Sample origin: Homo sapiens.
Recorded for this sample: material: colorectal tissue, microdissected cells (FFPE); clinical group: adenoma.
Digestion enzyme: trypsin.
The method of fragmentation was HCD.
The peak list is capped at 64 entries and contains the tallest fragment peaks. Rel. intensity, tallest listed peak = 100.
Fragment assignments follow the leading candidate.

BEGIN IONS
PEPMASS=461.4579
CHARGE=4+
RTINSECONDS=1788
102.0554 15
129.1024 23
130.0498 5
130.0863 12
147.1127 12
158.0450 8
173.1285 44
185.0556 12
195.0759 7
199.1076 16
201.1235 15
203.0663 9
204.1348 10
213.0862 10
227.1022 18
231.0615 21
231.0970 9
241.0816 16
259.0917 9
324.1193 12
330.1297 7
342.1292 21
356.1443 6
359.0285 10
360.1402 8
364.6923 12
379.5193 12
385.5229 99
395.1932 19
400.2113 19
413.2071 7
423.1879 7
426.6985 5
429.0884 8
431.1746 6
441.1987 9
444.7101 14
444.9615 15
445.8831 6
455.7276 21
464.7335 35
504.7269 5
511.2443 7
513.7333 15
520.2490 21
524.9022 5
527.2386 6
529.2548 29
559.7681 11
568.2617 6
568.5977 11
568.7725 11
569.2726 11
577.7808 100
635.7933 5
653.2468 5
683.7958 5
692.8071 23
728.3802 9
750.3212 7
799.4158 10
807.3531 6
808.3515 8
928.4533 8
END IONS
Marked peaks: a1 at 102.0554, y1-H2O at 129.1024, y1-NH3 at 130.0863, y1 at 147.1127, int(TV-CO) at 173.1285, int(PE-CO) at 199.1076, int(TV) at 201.1235, int(N(+0.98)D-CO) at 203.0663, int(DP) at 213.0862, int(PE) at 227.1022, int(N(+0.98)D) at 231.0615, a2 at 231.0970, b2-H2O at 241.0816, b2 at 259.0917, int(VN(+0.98)D) at 330.1297, b3-H2O at 342.1292, int(PEE) at 356.1443, b3 at 360.1402, y7++ at 364.6923, y11+++ at 385.5229, y8++ at 400.2113, int(TVN(+0.98)D) at 431.1746, b4-H2O at 441.1987, y9-H2O++ at 455.7276, y9++ at 464.7335, y10-H2O++ at 520.2490, y10++ at 529.2548, y11-H2O++ at 568.7725, y11-NH3++ at 569.2726, y11++ at 577.7808, y13-H2O++ at 683.7958, y13++ at 692.8071, y7 at 728.3802, y8 at 799.4158, y9 at 928.4533
Best hit: EETVN(+0.98)DPEEAGHRSGSK
Confidence: 0.99
Mods: deamidation on N5
Error: -0.1 ppm
Explained intensity: 73%
Observed mass: 1841.802 Da